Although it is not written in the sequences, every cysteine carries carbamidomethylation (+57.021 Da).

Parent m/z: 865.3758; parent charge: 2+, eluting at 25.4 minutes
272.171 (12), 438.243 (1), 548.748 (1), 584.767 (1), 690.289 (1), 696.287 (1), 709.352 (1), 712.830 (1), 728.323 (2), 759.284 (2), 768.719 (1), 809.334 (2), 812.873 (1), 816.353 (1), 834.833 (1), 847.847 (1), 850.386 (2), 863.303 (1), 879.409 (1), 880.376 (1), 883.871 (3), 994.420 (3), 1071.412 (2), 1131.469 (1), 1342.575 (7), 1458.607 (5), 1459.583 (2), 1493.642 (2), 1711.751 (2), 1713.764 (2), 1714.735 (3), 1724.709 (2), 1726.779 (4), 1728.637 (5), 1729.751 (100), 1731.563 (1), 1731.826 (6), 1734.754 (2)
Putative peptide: [Gln->pyro-Glu]-QYLPNHNAGSYDDPR
P(correct): 99%
Modifications: cyclisation to pyroglutamate on the N-terminus | Formula: C75H104N22O26 | Theoretical neutral mass: 1728.7492 Da | Backbone bonds with an ion: 7 of 14 | From protein: Polyamine aminopropyltransferase (speE, P66834) | Residues: 119-133 | Protein's organism: Escherichia coli | Measured neutral mass: 1728.737 Da | Residues whose order the peaks leave open: Q1-Y2, P4-N5, G9-D13, P14-R15
Ion assignments:
1729.75 precursor+
272.17 y2+
1342.58 y12+
1458.61 b13+
994.42 y9+
728.32 y13++
850.39 b7+
809.33 y7+
1131.47 y10+
880.38 y8+

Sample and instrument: Species in the dataset: Saccharomyces cerevisiae and Escherichia coli str. K-12 substr. W3110. Sample conditions: extract: newly synthesised protein eluate (amino acid-blocked streptavidin beads). Protein digestion was performed with trypsin. The instrument used was Bruker Daltonics timsTOF series.